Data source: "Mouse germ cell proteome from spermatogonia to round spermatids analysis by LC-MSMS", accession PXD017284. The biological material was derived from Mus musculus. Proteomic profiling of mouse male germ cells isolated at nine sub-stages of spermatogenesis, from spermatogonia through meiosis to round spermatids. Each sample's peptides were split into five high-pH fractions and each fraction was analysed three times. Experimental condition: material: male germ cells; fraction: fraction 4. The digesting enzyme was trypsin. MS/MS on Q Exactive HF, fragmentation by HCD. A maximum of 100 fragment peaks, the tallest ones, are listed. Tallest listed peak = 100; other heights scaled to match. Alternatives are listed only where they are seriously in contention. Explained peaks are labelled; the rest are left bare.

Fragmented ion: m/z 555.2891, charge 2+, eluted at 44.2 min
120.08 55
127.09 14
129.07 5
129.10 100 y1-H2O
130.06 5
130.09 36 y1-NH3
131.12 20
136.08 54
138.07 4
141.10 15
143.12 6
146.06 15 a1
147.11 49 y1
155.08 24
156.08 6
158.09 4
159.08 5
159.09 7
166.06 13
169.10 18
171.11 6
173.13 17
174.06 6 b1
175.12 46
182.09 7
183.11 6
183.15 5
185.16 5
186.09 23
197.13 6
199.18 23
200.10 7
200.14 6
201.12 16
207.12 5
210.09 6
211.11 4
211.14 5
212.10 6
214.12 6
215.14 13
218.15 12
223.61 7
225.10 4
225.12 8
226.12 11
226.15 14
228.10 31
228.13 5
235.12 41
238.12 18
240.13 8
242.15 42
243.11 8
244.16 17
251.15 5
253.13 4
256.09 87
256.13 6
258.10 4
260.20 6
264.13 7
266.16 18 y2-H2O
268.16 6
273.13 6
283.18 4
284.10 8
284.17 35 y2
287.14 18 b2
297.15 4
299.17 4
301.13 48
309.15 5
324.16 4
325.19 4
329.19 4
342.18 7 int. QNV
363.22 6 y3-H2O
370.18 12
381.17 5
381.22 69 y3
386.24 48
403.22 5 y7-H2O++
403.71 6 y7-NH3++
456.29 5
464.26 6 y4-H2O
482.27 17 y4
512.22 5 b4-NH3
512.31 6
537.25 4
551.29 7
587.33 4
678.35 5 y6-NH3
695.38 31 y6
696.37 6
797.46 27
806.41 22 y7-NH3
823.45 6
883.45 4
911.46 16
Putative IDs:
* [+42.0106]-MLQNVTPHK | 0.99
Elemental formula: C48H80N14O14S | Calculated mass: 1108.5699 Da | Explained intensity: 30% | Bonds covered: 7 of 8 | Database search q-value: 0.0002 | From protein: Bromodomain-containing protein 2 (Brd2, Q7JJ13) | Protein positions: 1-9 | Protein's organism: Mus musculus | Residues the ladder does not order: N4-V5